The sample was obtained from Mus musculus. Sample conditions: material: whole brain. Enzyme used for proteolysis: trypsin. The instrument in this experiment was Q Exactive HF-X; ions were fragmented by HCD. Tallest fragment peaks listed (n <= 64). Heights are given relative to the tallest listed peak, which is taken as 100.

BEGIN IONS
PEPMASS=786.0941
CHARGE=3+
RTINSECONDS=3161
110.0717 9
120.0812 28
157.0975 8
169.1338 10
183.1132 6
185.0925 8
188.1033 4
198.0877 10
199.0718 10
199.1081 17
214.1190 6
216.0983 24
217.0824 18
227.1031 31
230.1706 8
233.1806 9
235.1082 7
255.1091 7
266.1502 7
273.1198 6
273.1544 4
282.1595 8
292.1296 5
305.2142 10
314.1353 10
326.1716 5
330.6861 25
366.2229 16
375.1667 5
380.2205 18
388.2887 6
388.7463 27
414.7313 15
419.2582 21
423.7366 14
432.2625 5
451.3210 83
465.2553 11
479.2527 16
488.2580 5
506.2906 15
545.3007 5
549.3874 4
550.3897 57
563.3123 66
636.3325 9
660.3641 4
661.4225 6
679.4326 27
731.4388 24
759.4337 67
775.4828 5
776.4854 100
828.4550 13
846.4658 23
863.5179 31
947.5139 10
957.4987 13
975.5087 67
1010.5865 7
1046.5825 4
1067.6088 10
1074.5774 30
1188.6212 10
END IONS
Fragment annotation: 451.3210 [y1 +K(tmtpro)] | 550.3897 [y2 +V] | 679.4326 [y3 +E] | 776.4854 [y4 +P] | 388.7463 [y4(2+)] | 863.5179 [y5 +S] | 432.2625 [y5(2+)] | 1010.5865 [y6 +F] | 1067.6088 [y7 +G] | 419.2582 [b1 +(tmtpro)-N] | 506.2906 [b2 +S] | 563.3123 [b3 +G] | 660.3641 [b4 +P] | 759.4337 [b5 +V] | 846.4658 [b6 +S] | 975.5087 [b7 +E] | 1074.5774 [b8 +V] | 1188.6212 [b9 +N] | 661.4225 [y3-18] | 545.3007 [b3-18] | 828.4550 [b6-18] | 957.4987 [b7-18] | 731.4388 [a5] | 947.5139 [a7] | 1046.5825 [a8] | 157.0975 [SP-28 internal] | 185.0925 [SP internal] | 188.1033 [NT-28 internal] | 198.0877 [NT-18 internal] | 199.0718 [SE-18 internal] | 199.1081 [PE-28 internal] | 214.1190 [VN internal] | 216.0983 [NT internal] | 217.0824 [SE internal] | 227.1031 [PE internal] | 235.1082 [FS internal] | 255.1091 [NTG-18 internal] | 273.1198 [NTG internal] | 292.1296 [GFS internal] | 314.1353 [SPE internal] | 326.1716 [PEV internal] | 120.0812 [Imm-F] | 305.2142 [tag ion]
Peptide call: (tmtpro)-NSGPVSEVNTGFSPEVK(tmtpro) - firm
Molecular formula: C91[13C]14H168N22[15N]4O34
Calculated monoisotopic mass: 2355.2567 Da
Error: +1.6 ppm
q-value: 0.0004
Protein's organism: Mus musculus
Measured neutral mass: 2355.260 Da
Order taken from the database: none